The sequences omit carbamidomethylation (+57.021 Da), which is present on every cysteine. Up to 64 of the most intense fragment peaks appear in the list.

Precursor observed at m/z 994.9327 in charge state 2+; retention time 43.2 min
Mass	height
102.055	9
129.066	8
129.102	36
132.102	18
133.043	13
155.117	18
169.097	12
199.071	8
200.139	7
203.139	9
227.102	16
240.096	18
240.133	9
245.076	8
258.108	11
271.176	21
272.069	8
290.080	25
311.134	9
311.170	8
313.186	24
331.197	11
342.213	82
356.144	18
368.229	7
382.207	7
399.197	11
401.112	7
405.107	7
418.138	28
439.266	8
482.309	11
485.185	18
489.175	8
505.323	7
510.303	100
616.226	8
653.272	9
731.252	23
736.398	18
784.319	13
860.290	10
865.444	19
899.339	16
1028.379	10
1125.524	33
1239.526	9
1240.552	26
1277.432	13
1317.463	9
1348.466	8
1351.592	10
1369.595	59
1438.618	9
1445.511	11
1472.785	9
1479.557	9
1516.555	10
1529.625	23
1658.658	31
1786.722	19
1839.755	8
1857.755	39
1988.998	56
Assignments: 102.055 is Imm-E; 132.102 is y1; 133.043 is Imm-C(cam); 169.097 is AP internal; 200.139 is b2; 203.139 is y2; 227.102 is PE internal; 240.096 is EQ-H2O internal; 240.133 is AAP internal; 245.076 is DE internal; 258.108 is EQ internal; 271.176 is b3; 272.069 is EC-H2O internal; 290.080 is EC internal; 311.170 is AAAP internal; 313.186 is y3-H2O; 331.197 is y3; 342.213 is b4; 356.144 is PEE internal; 405.107 is DEC internal; 418.138 is CEQ internal; 439.266 is b5; 482.309 is a6; 485.185 is PEEE internal; 489.175 is CEQA internal; 510.303 is b6; 616.226 is PEEEM internal; 653.272 is PAPEEE internal; 731.252 is PEEEMD internal; 736.398 is b8; 865.444 is b9; 1125.524 is b11; 1240.552 is b12; 1351.592 is b13-H2O; 1369.595 is b13; 1479.557 is y12; 1529.625 is b14; 1658.658 is b15; 1786.722 is b16; 1839.755 is b17-H2O; 1857.755 is b17
Candidates, best first:
  KAAAPAPEEEMDECEQAL: very high
Mods: only the fixed ones | Elemental formula: C81H129N21O33S2 | Error: +0.3 ppm | Explained intensity: 74% | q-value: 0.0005 | Measured neutral mass: 1987.851 Da

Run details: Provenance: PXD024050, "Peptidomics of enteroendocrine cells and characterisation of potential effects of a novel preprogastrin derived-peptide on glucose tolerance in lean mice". Source species: Mus musculus. Prep note: protease digestion skipped. Instrument | Q Exactive.